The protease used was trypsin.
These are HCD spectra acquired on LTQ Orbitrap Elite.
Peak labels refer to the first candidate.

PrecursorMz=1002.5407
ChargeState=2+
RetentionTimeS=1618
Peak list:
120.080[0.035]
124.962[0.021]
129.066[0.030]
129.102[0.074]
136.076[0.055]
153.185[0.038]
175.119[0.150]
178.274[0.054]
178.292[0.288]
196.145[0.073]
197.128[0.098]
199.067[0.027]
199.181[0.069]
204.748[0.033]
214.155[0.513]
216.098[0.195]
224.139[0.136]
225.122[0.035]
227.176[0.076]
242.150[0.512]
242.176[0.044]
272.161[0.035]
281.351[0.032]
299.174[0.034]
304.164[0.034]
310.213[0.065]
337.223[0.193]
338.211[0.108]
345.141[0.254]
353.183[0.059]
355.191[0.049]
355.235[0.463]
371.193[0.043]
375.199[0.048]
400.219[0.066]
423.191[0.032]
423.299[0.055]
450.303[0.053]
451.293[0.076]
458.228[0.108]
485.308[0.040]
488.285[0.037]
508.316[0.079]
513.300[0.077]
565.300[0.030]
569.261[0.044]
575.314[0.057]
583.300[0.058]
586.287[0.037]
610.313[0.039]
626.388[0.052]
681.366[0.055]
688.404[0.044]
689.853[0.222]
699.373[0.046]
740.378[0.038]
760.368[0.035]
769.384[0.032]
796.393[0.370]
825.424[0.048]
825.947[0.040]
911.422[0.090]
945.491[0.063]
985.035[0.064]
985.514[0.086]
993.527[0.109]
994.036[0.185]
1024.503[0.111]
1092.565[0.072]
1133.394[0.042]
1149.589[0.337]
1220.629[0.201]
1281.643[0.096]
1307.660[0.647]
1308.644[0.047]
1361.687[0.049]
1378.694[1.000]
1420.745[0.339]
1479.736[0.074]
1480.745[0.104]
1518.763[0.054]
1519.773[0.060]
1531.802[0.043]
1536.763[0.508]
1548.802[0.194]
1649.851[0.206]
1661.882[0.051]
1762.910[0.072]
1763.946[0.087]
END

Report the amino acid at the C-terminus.
R = arginine.

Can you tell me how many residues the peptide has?
Residue count: 17.

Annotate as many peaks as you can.
175.119 -> y1 +R; 610.313 -> y4 +C(cam)FK; 796.393 -> y5 +W; 911.422 -> y6 +D; 1024.503 -> y7 +L; 1281.643 -> y10 +GTV; 1378.694 -> y11 +P; 689.853 -> y11^2+; 1479.736 -> y12 +T; 740.378 -> y12^2+; 1536.763 -> y13 +G; 1649.851 -> y14 +I; 825.424 -> y14^2+; 242.150 -> b2 +QI; 355.235 -> b3 +I; 626.388 -> b6 +IGT; 1518.763 -> y13-H2O; 760.368 -> y13-NH3^2+; 224.139 -> b2-H2O; 225.122 -> b2-NH3; 337.223 -> b3-H2O; 338.211 -> b3-NH3; 450.303 -> b4-H2O; 451.293 -> b4-NH3; 508.316 -> b5-NH3; 214.155 -> a2; 993.527 -> precursor-H2O^2+; 994.036 -> precursor-NH3^2+; 199.181 -> int. II-CO; 227.176 -> int. II; 272.161 -> int. IGT; 120.080 -> imm. F; 1480.745 -> y12 isotope; 1519.773 -> y13-H2O isotope

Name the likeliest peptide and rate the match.
QIIIGTPGTVLDWC(cam)FKR
Confidence: confident, 99%
Probable second peptide in the scan: SQELQISAGFQELSLAER, charge 2, m/z 1003.51; its peaks: 216.098 -> b2; 304.164 -> y2; 345.141 -> b3; 375.199 -> y3; 458.228 -> b4; 488.285 -> y4; 575.314 -> y5; 586.287 -> b5; 688.404 -> y6; 699.373 -> b6; 1092.565 -> y9; 1149.589 -> y10; 1220.629 -> y11; 1307.660 -> y12; 1420.745 -> y13; 1548.802 -> y14; 1661.882 -> y15